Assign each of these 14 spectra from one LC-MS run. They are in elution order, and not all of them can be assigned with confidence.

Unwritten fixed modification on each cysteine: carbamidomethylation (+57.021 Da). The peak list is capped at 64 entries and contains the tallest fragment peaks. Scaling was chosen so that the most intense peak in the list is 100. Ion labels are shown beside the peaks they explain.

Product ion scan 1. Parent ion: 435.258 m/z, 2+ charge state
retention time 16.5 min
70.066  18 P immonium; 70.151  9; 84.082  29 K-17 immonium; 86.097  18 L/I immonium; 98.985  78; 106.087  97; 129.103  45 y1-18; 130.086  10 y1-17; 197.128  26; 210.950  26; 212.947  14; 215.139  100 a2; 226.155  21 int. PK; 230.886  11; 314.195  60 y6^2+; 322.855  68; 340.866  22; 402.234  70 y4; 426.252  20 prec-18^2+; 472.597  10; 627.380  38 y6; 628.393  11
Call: ELPKPASK
P(correct): 90%

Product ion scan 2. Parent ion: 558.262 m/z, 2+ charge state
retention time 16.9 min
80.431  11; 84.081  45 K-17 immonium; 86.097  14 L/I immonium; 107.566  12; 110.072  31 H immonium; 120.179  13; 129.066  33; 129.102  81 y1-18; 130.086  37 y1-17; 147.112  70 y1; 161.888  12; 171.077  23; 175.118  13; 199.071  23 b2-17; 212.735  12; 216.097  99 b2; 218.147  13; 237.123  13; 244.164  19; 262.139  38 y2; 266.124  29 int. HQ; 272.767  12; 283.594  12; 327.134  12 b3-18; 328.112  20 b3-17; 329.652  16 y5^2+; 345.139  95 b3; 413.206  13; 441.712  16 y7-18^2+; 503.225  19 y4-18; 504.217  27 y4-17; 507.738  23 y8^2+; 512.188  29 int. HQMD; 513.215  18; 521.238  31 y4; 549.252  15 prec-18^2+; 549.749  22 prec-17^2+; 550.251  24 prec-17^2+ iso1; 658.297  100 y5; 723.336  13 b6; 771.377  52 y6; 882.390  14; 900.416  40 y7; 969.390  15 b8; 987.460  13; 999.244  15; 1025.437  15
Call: TNEIHQMDK
P(correct): 99%

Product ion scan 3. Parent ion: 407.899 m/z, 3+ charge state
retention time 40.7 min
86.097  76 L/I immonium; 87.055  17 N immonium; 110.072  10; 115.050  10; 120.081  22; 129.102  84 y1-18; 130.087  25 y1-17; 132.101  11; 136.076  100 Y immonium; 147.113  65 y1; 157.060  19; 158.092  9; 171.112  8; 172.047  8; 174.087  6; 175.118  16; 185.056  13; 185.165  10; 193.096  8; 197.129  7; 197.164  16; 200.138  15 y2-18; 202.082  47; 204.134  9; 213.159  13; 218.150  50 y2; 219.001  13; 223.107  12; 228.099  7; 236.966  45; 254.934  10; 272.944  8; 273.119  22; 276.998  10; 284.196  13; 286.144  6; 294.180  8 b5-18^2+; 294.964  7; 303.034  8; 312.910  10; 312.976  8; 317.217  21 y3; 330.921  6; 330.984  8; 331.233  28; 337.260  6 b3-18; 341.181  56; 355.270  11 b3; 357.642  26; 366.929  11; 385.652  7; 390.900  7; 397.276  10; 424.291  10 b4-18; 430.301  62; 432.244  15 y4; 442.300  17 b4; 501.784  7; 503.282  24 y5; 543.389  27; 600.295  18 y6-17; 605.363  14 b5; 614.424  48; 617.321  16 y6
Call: KIISYNADVAK
P(correct): 99%

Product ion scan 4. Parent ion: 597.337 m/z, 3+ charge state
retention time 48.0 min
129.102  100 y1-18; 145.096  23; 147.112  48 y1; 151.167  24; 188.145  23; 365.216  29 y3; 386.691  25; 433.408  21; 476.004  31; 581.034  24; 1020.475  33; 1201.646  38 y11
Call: KQFGKPVAEQQAIAFK
P(correct): 60%

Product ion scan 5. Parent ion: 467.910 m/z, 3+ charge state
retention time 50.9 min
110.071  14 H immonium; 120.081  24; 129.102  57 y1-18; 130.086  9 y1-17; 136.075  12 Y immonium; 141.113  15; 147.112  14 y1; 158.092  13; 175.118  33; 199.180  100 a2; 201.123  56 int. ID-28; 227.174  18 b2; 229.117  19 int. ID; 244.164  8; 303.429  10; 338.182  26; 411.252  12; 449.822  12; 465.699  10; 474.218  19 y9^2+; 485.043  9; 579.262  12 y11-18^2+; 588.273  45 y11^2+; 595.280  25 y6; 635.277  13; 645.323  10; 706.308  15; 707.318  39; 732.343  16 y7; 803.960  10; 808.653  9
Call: LIDITNHGGYNGK
P(correct): 90%

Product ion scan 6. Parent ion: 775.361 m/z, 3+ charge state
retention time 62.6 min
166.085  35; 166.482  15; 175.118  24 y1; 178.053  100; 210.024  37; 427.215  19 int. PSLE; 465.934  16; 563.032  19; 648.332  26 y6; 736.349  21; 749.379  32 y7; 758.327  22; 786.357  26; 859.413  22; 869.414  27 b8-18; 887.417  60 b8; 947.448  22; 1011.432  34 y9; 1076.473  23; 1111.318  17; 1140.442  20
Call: ALDRDSQTPSLEDM[+15.9949]TSSAIDR
P(correct): 90%

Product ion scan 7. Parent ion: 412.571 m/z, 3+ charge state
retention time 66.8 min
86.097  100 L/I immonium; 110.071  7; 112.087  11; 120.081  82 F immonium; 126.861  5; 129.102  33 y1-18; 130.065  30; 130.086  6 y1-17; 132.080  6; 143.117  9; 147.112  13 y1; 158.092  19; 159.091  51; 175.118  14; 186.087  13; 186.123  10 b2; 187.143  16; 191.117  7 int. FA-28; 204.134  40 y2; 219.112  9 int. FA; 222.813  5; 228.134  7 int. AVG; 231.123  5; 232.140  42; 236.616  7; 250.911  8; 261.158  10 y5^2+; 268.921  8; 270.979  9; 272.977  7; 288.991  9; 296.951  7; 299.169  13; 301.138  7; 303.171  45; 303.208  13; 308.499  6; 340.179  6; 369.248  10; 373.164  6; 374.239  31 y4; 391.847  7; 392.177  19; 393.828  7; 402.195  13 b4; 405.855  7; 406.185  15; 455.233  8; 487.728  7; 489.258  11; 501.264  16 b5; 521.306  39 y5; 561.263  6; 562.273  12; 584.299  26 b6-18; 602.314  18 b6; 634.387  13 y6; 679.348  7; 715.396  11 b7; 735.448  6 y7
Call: KGTDVTLFAVGK
P(correct): 99%

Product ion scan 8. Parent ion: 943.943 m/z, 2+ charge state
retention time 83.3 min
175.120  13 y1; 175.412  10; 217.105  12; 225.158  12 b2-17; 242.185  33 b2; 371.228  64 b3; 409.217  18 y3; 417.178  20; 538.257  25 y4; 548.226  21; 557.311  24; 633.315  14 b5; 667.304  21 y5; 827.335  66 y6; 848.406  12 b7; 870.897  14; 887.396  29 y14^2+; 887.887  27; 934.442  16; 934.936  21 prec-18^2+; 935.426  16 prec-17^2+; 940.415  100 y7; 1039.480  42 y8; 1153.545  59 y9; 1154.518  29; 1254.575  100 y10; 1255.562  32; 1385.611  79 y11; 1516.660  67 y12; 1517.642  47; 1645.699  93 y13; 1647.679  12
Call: LKEMMTNVICEESFR
P(correct): 99%

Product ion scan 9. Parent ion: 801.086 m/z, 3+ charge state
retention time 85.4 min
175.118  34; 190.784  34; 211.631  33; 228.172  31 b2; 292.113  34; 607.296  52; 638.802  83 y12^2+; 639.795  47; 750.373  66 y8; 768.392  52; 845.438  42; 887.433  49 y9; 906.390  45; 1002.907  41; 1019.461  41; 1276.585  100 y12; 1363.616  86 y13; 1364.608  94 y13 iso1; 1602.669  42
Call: VKEADAVVLLSPEYHSGMSGALK
P(correct): 60%

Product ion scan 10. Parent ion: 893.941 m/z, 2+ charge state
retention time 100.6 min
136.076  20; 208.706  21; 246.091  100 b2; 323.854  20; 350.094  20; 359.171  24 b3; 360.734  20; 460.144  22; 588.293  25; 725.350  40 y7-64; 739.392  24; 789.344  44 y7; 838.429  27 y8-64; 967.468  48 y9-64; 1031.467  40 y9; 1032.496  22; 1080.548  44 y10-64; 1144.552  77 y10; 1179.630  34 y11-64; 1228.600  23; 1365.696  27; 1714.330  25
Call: MNIGQVLELHM[+15.9949]GMAAR
P(correct): 55%
Other contenders: MNIGQVLELHMGM[+15.9949]AAR, 35%
The fragments leave the site open.

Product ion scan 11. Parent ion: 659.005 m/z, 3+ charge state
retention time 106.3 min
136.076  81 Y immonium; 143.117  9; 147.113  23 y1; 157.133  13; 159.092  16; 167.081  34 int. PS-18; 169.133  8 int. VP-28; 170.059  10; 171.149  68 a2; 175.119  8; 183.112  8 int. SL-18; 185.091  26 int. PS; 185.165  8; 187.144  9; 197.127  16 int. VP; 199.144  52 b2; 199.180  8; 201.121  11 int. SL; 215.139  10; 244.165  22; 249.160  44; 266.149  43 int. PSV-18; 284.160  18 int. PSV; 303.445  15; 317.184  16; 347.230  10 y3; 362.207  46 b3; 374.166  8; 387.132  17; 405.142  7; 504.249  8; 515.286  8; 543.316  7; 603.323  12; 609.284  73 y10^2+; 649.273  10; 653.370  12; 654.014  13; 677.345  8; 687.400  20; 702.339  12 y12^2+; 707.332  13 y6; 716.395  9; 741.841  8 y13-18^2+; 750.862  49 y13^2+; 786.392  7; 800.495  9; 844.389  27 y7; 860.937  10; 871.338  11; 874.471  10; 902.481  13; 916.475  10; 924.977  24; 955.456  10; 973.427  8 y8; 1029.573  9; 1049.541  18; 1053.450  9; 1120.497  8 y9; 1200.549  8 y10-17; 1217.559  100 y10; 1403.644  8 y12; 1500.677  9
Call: VVYIPSVPFEHMNDSLK
P(correct): 99%

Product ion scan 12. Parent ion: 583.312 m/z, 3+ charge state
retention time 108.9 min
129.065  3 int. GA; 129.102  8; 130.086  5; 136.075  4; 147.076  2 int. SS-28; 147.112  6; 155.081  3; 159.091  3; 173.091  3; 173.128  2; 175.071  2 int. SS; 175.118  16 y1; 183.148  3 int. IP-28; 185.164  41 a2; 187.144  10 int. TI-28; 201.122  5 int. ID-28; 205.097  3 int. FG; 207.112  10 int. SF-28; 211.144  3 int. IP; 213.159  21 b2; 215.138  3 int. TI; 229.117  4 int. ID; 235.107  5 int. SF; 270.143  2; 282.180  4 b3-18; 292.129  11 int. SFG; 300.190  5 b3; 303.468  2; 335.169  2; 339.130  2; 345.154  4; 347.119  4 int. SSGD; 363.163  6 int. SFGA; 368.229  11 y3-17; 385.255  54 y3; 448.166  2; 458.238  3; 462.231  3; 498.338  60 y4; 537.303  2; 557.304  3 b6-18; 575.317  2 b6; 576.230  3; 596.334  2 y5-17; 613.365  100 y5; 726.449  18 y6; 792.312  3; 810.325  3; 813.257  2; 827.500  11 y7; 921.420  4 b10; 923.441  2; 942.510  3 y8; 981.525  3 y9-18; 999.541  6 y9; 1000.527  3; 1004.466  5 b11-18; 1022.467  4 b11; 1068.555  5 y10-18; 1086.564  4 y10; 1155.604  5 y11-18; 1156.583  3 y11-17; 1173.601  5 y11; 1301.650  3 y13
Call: IVSFGASSGDTIDIPLR
P(correct): 99%

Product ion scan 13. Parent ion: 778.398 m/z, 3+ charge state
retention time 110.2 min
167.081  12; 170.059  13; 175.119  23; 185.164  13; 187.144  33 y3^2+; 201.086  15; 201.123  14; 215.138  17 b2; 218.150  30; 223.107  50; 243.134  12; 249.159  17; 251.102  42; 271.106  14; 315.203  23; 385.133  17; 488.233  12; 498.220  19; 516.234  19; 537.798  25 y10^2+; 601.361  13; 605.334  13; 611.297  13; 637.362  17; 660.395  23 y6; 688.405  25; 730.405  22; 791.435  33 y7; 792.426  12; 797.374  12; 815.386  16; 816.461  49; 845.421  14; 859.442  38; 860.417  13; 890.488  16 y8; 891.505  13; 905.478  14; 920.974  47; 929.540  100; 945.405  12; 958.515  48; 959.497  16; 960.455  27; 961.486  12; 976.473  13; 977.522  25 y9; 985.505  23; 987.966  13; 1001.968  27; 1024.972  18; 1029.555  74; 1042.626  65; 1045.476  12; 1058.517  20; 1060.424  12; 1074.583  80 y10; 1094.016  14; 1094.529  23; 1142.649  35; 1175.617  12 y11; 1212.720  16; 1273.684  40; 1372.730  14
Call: TLNACGIEVAETPSVMGETLIK
P(correct): 90%

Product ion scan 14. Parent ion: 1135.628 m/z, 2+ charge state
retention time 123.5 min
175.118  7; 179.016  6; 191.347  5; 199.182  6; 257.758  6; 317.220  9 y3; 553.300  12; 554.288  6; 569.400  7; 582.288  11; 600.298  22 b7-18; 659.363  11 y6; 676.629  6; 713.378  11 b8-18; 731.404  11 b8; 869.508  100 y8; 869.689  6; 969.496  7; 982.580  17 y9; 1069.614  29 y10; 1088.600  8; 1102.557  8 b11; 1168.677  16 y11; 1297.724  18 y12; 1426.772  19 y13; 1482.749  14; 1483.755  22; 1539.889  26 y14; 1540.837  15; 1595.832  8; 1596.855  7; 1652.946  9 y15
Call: GSSTATLILEEVSIPIENVLGK
P(correct): 90%

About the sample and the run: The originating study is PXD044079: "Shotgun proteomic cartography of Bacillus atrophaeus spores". Species of origin: Bacillus atrophaeus ATCC 9372. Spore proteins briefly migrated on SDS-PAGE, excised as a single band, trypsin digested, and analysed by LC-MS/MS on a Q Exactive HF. Sample conditions: strain: ATCC 9372; material: spores; extract: SDS-PAGE single band, trypsin digest. Peptides were generated by digestion with trypsin. For these measurements the instrument was Q Exactive HF.